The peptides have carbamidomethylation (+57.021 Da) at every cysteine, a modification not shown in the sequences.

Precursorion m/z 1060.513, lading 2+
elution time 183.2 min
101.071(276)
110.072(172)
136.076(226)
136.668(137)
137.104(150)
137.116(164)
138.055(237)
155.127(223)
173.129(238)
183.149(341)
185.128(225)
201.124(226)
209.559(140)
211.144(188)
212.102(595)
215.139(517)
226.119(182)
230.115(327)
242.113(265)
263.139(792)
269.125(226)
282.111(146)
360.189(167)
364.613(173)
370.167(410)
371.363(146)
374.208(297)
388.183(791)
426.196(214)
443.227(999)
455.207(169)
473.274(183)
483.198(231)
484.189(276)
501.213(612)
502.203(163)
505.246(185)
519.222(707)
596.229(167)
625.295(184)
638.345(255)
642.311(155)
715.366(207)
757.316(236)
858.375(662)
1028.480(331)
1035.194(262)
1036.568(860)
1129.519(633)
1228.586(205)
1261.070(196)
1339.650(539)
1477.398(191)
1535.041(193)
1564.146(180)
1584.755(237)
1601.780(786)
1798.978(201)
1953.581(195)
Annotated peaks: 101.071 = immonium Q, 110.072 = immonium H, 136.076 = immonium Y, 173.129 = int VT-CO, 183.149 = int PI-CO, 201.124 = int VT, 211.144 = int PI, 212.102 = int NP, 215.139 = int IT, 230.115 = int TQ, 242.113 = b3-H2O, 263.139 = y2, 360.189 = a4, 370.167 = b4-H2O, 374.208 = int PIY, 388.183 = b4, 473.274 = int PIYV, 501.213 = b5-H2O, 502.203 = b5-NH3, 505.246 = y4, 519.222 = b5, 642.311 = y5, 757.316 = y6, 858.375 = y7, 1028.480 = y9, 1129.519 = y10, 1228.586 = y11, 1584.755 = y14-NH3, 1601.780 = y14
Sequence: TGTQMPIYVTGITN(deam)HQNPF
Probability: 0.85
Alternatives: TGTQMPIYVTGITNHQN(deam)PF, 0.05; TGTQMPIYVTGITNHQ(deam)NPF, 0.05
Modified residues: deamidation on N14
Share of listed intensity explained: 59%
Bonds covered: 10 of 18
Precursor neutral mass: 2119.011 Da
Residues whose order the peaks leave open: T1-Q4, P6-Y8, G11-I12, Q16-N17, P18-F19

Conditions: The sample was obtained from Homo sapiens. Sample details: material: formalin-fixed paraffin-embedded tumor tissue; clinical group: diffuse large B-cell lymphoma; mixed: patient tumor and super-SILAC cell line standard; extract: tryptic peptides, strong anion exchange fractionation. Fragmentation: HCD.